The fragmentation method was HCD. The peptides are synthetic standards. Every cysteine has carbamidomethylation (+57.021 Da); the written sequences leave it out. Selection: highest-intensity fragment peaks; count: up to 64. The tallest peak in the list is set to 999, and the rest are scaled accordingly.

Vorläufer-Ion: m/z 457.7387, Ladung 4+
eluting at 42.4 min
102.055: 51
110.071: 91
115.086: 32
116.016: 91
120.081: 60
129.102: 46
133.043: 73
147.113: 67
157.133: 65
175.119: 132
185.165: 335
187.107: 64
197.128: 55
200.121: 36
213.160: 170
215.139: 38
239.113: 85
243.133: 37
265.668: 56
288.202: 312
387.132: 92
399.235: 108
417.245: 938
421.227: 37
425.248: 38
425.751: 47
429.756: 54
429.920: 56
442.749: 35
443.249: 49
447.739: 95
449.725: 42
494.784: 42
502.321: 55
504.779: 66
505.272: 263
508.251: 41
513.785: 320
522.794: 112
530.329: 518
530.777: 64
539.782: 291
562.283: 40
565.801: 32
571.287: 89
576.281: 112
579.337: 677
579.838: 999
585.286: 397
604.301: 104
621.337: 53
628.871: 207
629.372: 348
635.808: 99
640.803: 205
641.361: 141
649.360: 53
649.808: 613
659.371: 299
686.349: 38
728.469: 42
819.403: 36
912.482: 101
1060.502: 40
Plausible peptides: {"HTFLRWAPCEIELR": 0.99}
Calculated monoisotopic mass: 1826.9250 Da | Share of listed intensity explained: 50% | Neutral mass: 1826.926 Da | Stretches of unproven order: H1-T2, F3-W6
Fragment ions: Imm-E at 102.06, Imm-H at 110.07, Imm-F at 120.08, Imm-C(cam) at 133.04, y1+ at 175.12, y3-H2O++ at 200.12, int. EI-CO at 215.14, b2+ at 239.11, int. EI at 243.13, y4++ at 265.67, y2+ at 288.20, int. PCE at 387.13, y3-H2O+ at 399.24, y3+ at 417.25, b6++ at 421.23, b7-H2O++ at 447.74, y7-H2O++ at 449.73, b8++ at 505.27, y4+ at 530.33, b9-H2O++ at 576.28, b9++ at 585.29, b10-H2O++ at 640.80, y5-H2O+ at 641.36, b10++ at 649.81, y5+ at 659.37, y6+ at 819.40, b7+ at 912.48